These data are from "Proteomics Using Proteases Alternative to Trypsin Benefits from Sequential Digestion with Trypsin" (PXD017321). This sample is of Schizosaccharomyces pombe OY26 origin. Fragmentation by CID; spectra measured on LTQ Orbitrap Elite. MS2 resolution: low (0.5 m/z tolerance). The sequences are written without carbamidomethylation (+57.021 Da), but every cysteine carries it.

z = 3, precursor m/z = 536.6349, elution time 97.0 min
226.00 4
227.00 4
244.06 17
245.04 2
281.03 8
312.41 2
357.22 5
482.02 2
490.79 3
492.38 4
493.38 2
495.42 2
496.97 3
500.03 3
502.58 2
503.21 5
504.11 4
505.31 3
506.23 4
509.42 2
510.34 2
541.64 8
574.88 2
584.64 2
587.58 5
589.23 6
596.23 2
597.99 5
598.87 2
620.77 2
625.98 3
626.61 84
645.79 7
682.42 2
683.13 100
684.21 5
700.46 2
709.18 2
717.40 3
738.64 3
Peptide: DQLGLPFHLKGVQVG (99%)
Modified residues: none | Monoisotopic mass: 1606.8831 Da | Mass error: -0.2 ppm | Intensity explained: 70% | Neutral mass: 1606.883 Da
Fragment assignments: y6 = 587.58; y7 = 700.46; y10(2+) = 541.64; y11(2+) = 597.99; y12(2+) = 626.61; y13(2+) = 683.13; b2 = 244.06; b3 = 357.22; b13(2+) = 717.40